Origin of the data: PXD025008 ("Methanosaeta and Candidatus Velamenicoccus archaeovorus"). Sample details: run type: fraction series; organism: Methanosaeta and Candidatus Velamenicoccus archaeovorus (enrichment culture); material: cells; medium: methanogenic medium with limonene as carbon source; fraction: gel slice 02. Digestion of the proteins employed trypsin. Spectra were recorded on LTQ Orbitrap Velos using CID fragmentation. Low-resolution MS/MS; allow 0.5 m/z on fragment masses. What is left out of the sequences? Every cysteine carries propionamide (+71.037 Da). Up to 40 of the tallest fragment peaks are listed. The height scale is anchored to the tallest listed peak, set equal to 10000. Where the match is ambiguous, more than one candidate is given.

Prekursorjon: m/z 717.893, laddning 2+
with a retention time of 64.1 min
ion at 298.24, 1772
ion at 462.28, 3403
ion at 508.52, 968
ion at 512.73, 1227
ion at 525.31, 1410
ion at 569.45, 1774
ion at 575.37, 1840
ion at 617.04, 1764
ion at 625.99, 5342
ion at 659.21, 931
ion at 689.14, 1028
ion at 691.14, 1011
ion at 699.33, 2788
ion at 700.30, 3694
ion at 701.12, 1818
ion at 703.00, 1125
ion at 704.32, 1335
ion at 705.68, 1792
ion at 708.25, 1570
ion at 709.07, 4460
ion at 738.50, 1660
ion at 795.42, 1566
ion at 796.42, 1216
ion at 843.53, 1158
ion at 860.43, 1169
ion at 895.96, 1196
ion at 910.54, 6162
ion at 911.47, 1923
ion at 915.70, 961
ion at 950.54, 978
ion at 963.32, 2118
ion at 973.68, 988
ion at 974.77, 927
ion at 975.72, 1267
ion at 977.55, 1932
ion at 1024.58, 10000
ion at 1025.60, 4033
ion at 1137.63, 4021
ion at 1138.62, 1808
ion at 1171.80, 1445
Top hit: IAILNN[Deamidated]GYLGMVR
Posterior probability: 0.95
Modifications: deamidation on N6 | Elemental formula: C64H107N17O18S | Monoisotopic mass: 1433.7701 Da | Matched intensity: 64% | Cleavages seen: 8 of 12
What each peak is: y(4) at 462.28; y(5) at 575.37; y(6) at 738.50; y(7) at 795.42; y(8) at 910.54; y(9) at 1024.58; y(9)^2 at 512.73; y(10) at 1137.63; y(10)^2 at 569.45; y(11)^2 at 625.99; b(3) at 298.24; b(5) at 525.31; b(8) at 860.43; b(9) at 973.68; b(8)-NH3 at 843.53; precursor-H2O^2 at 709.07; y(8) isotope at 911.47; y(9) isotope at 1025.60; y(10) isotope at 1138.62